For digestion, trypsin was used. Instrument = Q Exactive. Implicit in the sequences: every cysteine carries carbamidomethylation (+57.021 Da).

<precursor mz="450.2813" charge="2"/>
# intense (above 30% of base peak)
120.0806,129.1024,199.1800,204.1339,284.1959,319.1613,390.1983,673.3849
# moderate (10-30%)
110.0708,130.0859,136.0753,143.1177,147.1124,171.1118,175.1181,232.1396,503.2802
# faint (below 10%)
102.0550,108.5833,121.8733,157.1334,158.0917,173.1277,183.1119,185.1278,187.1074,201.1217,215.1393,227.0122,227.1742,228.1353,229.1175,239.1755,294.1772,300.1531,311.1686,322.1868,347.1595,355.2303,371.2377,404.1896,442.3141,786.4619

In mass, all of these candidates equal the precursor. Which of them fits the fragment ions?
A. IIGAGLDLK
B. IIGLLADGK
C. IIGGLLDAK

IIGLLADGK, candidate B. Matched b and y ions by option: 6 for A, 9 for B and 5 for C.

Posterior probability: 99%
Ions assigned: 199.1800 is a2, 673.3849 is y7, 204.1339 is y2, 284.1959 is b3, 129.1024 is y1-H2O, 319.1613 is y3, 390.1983 is y4, 147.1124 is y1, 130.0859 is y1-NH3, 503.2802 is y5, 171.1118 is int(IG), 143.1177 is int(IG-CO), 300.1531 is int(LAD), 355.2303 is int(GLLA), 786.4619 is y8, 227.1742 is b2, 187.1074 is y2-NH3, 157.1334 is int(LA-CO), 185.1278 is int(LA)